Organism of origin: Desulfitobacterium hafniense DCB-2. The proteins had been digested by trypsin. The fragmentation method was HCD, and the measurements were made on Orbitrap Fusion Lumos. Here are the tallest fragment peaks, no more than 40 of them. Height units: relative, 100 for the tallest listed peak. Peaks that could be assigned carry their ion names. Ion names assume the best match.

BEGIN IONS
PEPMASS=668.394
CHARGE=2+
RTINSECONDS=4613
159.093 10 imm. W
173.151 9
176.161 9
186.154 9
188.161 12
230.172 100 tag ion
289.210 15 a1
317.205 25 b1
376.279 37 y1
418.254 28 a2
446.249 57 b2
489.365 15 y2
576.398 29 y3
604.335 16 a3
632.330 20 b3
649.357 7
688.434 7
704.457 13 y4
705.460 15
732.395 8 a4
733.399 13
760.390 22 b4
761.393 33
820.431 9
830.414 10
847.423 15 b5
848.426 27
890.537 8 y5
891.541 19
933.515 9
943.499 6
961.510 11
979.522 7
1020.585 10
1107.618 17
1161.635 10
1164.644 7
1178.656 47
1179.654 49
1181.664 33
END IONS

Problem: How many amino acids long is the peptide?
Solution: 7 residues long.

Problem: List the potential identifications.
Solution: (+229.16)-SEWQSLK(+229.16) - 99%

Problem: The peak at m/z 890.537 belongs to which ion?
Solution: m/z 890.537 is labelled y5, which refers to the last 5 residues (WQSLK), charge 1+.

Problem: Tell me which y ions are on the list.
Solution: y1, y2, y3, y4 and y5.